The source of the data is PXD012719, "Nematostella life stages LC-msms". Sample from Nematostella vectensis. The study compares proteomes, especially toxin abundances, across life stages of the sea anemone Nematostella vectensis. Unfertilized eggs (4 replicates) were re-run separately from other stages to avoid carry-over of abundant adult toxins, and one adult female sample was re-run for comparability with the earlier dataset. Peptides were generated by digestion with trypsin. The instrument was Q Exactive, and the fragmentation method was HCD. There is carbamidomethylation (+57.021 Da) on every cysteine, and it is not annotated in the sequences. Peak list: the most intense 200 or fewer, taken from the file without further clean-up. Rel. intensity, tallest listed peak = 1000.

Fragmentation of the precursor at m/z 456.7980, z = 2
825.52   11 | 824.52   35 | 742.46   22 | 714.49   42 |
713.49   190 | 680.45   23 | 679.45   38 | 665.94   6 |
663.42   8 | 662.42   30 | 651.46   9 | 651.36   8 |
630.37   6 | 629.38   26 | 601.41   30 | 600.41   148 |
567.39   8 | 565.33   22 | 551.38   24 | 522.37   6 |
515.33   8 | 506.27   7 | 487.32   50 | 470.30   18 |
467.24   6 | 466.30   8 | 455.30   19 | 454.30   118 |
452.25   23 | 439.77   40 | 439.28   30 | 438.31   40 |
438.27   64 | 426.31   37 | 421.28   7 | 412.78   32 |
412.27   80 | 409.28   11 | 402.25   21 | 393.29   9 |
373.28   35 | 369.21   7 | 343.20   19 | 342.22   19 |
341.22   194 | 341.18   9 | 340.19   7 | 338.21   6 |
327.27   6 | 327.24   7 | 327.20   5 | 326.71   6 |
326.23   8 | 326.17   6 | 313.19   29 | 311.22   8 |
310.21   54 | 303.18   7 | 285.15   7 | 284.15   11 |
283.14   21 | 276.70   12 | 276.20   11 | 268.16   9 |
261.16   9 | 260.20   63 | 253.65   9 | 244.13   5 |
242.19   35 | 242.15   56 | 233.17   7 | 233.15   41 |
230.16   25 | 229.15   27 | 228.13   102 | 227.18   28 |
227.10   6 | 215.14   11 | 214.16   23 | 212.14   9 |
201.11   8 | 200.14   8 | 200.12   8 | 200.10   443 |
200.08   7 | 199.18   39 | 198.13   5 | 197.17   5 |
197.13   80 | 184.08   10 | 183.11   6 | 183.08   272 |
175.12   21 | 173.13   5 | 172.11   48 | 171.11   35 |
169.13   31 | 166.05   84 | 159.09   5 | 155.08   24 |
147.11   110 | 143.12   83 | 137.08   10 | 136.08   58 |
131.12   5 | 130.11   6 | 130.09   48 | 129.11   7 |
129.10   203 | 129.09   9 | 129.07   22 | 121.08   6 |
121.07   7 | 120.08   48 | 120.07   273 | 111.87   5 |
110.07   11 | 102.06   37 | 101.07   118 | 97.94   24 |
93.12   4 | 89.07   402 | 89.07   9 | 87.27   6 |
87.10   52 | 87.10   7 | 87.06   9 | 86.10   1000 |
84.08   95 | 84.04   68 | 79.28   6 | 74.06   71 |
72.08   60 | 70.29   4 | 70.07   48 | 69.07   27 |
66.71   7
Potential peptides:
  QALLNIIK (95%)
PTMs: none; Monoisotopic mass: 911.5804 Da; Mass error: +1.1 ppm; Explained intensity: 57%; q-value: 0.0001; From protein: AAA+ ATPase domain-containing protein (NEMVEDRAFT_v1g159788, A7RKK0); Position in protein: 1074-1081; Protein's organism: Nematostella vectensis; Neutral mass: 911.581 Da
Annotated peaks: 147.11: y1 | 260.20: y2 | 373.28: y3 | 487.32: y4 | 600.41: y5 | 713.49: y6 | 200.10: b2 | 313.19: b3 | 129.10: y1-H2O | 130.09: y1-NH3 | 242.19: y2-H2O | 470.30: y4-NH3 | 183.08: b2-NH3 | 101.07: a1 | 172.11: a2 | 199.18: int. LL-CO | 200.14: int. LN-CO | 227.18: int. LL | 228.13: int. LN | 341.22: int. LLN | 454.30: int. LLNI | 84.04: immonium Q-NH3 | 84.08: immonium K-NH3 | 86.10: immonium L/I | 87.06: immonium N | 87.10: immonium L/I 13C | 130.11: y1-H2O 13C | 184.08: b2-NH3 13C | 201.11: b2 13C | 342.22: int. LLN 13C | 455.30: int. LLNI 13C | 601.41: y5 13C | 714.49: y6 13C